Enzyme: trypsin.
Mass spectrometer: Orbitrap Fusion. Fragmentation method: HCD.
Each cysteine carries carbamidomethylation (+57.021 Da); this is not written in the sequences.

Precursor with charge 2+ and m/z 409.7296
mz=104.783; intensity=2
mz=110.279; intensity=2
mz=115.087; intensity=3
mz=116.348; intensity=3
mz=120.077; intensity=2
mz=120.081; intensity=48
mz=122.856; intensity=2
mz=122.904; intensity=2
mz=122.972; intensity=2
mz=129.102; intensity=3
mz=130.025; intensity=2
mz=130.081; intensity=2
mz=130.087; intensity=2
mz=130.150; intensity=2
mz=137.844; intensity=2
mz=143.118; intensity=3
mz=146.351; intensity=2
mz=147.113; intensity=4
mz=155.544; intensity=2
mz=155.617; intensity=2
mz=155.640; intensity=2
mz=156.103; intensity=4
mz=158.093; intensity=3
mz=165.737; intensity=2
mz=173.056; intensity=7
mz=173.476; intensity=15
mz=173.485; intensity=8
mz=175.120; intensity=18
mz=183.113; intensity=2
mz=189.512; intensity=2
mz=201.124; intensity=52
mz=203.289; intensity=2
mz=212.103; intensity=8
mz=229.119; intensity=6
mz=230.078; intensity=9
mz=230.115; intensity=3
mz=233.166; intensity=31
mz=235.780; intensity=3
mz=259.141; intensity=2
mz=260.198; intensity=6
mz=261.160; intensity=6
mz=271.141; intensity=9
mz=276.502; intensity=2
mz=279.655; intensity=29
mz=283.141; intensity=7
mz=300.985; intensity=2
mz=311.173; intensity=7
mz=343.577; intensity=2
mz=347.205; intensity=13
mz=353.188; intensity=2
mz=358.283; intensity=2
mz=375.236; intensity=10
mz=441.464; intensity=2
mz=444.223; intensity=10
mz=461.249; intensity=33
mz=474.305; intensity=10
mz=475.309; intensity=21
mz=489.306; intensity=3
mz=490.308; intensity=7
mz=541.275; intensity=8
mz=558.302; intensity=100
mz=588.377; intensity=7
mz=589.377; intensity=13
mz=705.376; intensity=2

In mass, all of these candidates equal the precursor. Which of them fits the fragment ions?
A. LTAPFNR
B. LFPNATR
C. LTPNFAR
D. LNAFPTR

Select B (LFPNATR).

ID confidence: confident
Annotation: y1 (175.120), y3 (347.205), y4 (461.249), y5 (558.302), y5 2+ (279.655), y6 (705.376), y6 2+ (353.188), b2 (261.160), y1-NH3 (158.093), y2-NH3 (259.141), y4-NH3 (444.223), y5-NH3 (541.275), y5-NH3 2+ (271.141), a2 (233.166), int. PN (212.103), int. PNA (283.141), immonium F (120.081)